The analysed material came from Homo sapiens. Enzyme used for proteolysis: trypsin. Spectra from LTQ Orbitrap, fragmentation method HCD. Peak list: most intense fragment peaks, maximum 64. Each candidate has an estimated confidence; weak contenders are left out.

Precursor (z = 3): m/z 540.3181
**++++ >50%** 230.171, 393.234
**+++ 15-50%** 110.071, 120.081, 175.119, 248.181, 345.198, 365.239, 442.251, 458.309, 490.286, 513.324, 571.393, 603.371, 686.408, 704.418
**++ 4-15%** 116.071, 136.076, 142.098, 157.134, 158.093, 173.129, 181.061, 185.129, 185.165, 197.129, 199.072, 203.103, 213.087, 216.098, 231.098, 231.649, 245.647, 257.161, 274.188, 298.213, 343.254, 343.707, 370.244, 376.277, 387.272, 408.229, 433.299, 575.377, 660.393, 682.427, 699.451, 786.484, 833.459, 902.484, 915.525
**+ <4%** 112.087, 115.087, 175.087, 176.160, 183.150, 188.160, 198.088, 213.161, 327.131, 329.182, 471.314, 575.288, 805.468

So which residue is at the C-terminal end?
Arginine [R].

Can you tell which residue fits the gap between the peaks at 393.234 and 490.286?
The two peaks differ by 97.052; this matches proline (P), residue mass 97.053.

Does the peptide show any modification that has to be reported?
Yes, list a TMT 6/10/11-plex tag on the N-terminus.

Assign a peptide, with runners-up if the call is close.
[TMT6plex]-YPLTESQLALVR
ID confidence: 0.99

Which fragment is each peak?
imm(R-NH3) 112.087
imm(Y) 136.076
internal LA-CO 157.134
y_1-NH3 158.093
y_1 175.119
internal LA 185.129
internal LV-CO 185.165
internal SQ-H2O 198.088
internal TE-CO 203.103
internal TE-H2O 213.087
internal LV 213.161
internal SQ 216.098
intact tag 230.171
internal TE 231.098
y_2-NH3 257.161
y_2 274.188
internal LAL 298.213
internal SQL 329.182
a_1 365.239
y_3-NH3 370.244
y_3 387.272
b_1 393.234
y_4 458.309
b_2 490.286
y_5 571.393
a_3 575.377
b_3 603.371
y_6-NH3 682.427
b_4-H2O 686.408
y_6 699.451
b_4 704.418
y_7 786.484
a_5 805.468
b_5 833.459
b_6-H2O 902.484
y_8 915.525

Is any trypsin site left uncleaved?
No missed sites.

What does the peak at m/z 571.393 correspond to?
Identity of m/z 571.393: y_5 - the last 5 residues (LALVR), charge 1+.

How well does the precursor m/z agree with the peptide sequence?
The error is +2.0 ppm relative to the theoretical m/z of 540.3170.

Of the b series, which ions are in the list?
b1, b2, b3, b4 and b5.